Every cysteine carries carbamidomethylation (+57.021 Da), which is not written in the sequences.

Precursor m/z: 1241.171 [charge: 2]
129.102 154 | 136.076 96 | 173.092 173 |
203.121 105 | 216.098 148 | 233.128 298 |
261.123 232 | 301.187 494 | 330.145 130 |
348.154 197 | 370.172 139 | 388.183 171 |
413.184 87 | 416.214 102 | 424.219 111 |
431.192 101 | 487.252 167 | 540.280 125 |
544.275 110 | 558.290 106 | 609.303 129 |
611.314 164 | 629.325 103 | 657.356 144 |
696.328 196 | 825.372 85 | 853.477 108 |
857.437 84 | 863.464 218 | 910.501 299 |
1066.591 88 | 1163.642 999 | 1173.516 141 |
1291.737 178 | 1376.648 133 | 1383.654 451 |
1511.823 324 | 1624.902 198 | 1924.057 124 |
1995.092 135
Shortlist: {"TASQVAALDIGYKPGVGPVLQDGPK": "99%"}
Elemental formula: C111H181N29O35 | Cleavages seen: 17 of 24 | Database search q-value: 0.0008 | Neutral mass: 2480.327 Da | Residues the ladder does not order: T1-A2, S3-Q4, L8-D9, G11-Y12, G15-V16, G23-K25
Labelled peaks: y3 (301.187), y4 (416.214), y5 (544.275), y6 (657.356), y8 (853.477), y9 (910.501), y11 (1066.591), y12 (1163.642), y13 (1291.737), y15 (1511.823), y16 (1624.902), y19 (1924.057), y20 (1995.092), b2 (173.092), b4 (388.183), b5 (487.252), b6 (558.290), b7 (629.325), b9 (857.437), b18++ (863.464), y1-H2O (129.102), b4-H2O (370.172), b6-H2O (540.280), b7-H2O (611.314), SQ internal (216.098), Y immonium (136.076)

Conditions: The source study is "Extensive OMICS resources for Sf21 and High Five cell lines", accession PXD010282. Species in the dataset: Spodoptera frugiperda and Trichoplusia ni. Conditions of this sample: strain: Sf21; material: cells; extract: tryptic peptides, high pH reversed-phase prefractionated; method: MaxQuant Andromeda peak list, HCD FTMS. Proteolysis was carried out with trypsin. Fragment peaks have been charge-reduced to 1+ wherever their charge could be determined.